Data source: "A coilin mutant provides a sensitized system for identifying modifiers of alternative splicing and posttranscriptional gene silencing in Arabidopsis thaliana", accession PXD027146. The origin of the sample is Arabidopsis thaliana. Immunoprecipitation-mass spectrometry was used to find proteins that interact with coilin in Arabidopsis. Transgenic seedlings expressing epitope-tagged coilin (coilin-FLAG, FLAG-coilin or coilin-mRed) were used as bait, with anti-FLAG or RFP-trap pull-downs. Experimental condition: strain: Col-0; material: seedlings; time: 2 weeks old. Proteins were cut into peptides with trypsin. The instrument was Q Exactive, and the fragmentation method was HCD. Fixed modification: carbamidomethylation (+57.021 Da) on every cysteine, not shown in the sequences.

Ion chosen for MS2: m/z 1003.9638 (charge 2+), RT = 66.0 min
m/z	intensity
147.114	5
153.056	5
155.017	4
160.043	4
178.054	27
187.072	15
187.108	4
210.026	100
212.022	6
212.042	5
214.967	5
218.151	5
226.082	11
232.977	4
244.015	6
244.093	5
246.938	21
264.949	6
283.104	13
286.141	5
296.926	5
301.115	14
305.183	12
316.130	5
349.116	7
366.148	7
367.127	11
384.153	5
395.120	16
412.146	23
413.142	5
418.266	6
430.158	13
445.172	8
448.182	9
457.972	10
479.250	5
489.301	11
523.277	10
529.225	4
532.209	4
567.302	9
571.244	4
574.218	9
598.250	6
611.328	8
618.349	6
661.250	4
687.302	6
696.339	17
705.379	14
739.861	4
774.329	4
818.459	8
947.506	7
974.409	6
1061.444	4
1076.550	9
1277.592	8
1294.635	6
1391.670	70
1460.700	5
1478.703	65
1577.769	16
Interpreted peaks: 147.11: y1 +K, 218.15: y2 +A, 305.18: y3 +S, 418.27: y4 +L, 489.30: y5 +A, 618.35: y6 +E, 705.38: y7 +S, 818.46: y8 +L, 947.51: y9 +E, 1076.55: y10 +E, 1391.67: y12 +PW(diox), 696.34: y12^2+, 1478.70: y13 +S, 739.86: y13^2+, 1577.77: y14 +V, 244.09: b2 +EN, 301.12: b3 +G, 430.16: b4 +E, 529.23: b5 +V, 1277.59: y11-NH3, 1460.70: y13-H2O, 226.08: b2-H2O, 283.10: b3-H2O, 412.15: b4-H2O, 598.25: b6-H2O, 187.07: internal-GE, 187.11: internal-VS, 286.14: internal-GEV, 316.13: internal-PW(diox), 445.17: internal-PW(diox)E, 574.22: internal-PW(diox)EE, 687.30: internal-PW(diox)EEL, 774.33: internal-PW(diox)EELS
Top hit: ENGEVSPW(diox)EELSEALSAK
Posterior probability: 0.90
Other contenders: none found
PTMs: dioxidation on W8
Calculated mass: 2005.9116 Da
Error: +0.7 ppm
Explained intensity: 56%
Bonds covered: 15 of 17
Protein match: Coilin (COIL, Q8RWK8)
Taxon: Arabidopsis thaliana
Measured neutral mass: 2005.913 Da
Residues whose order the peaks leave open: E1-N2, P7-W8